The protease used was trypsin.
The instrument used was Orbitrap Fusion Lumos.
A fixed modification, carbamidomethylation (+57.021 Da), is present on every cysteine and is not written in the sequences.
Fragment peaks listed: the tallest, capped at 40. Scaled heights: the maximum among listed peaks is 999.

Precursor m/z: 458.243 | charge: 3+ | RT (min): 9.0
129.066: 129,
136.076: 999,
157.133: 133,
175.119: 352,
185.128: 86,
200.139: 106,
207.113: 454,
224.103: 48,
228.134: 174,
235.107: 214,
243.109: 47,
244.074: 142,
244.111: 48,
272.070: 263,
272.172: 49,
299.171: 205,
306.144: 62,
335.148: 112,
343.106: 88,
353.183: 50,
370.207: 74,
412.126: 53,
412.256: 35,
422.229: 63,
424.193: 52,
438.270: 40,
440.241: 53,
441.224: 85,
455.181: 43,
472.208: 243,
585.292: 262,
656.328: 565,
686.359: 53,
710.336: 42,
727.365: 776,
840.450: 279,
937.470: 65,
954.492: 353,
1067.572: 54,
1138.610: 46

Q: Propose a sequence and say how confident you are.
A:
1. YAALNLAALHCR | 99%

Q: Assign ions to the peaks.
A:
136.076 → immonium Y
157.133 → int AL-CO
175.119 → y(1)
185.128 → int AL
200.139 → int LN-CO
207.113 → a(2)
228.134 → int LN
235.107 → b(2)
299.171 → int ALN
306.144 → b(3)
335.148 → y(2)
370.207 → int AALN
412.256 → int ALNL
455.181 → y(3)-NH3
472.208 → y(3)
585.292 → y(4)
656.328 → y(5)
710.336 → y(6)-NH3
727.365 → y(6)
840.450 → y(7)
937.470 → y(8)-NH3
954.492 → y(8)
1067.572 → y(9)
1138.610 → y(10)

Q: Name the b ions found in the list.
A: b2 and b3.

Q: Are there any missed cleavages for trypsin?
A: Missed cleavages: none.